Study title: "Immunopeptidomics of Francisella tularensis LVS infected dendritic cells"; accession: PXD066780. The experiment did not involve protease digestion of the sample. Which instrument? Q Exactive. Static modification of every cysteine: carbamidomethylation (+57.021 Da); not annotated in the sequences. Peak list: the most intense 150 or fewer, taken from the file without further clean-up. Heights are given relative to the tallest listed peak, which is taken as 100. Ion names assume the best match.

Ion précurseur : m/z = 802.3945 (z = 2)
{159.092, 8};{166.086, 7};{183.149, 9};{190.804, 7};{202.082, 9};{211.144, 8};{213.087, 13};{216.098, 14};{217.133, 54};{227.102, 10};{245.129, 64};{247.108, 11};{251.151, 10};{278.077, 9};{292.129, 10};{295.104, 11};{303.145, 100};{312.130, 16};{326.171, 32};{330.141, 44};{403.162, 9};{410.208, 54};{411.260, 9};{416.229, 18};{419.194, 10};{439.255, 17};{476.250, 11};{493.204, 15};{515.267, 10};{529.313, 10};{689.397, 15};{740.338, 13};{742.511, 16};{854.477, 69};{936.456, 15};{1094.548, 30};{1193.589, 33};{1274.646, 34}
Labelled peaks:
166.086 y1 +F
303.145 y2 +H
416.229 y3 +I
529.313 y4 +I
854.477 y7 +PDI
1274.646 y10 +YQE
202.082 b2 +NS
330.141 b3 +Q
493.204 b4 +Y
1094.548 y9-17
312.130 b3-18
213.087 internal-PD
216.098 internal-SQ
227.102 internal-EP
251.151 internal-IH
292.129 internal-QY
326.171 internal-PDI
439.255 internal-PDII
689.397 internal-PDIIIH
Best match: NSQYQEPDIIIHF
Probability: 99%
PTMs: none; Theoretical neutral mass: 1602.7678 Da; Share of listed intensity explained: 57%; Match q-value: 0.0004; Protein: Matrix metalloproteinase-25 (Mmp25, Q3U435); Order not fixed by the main ion series: N1-S2, Q5-E6, P7-I9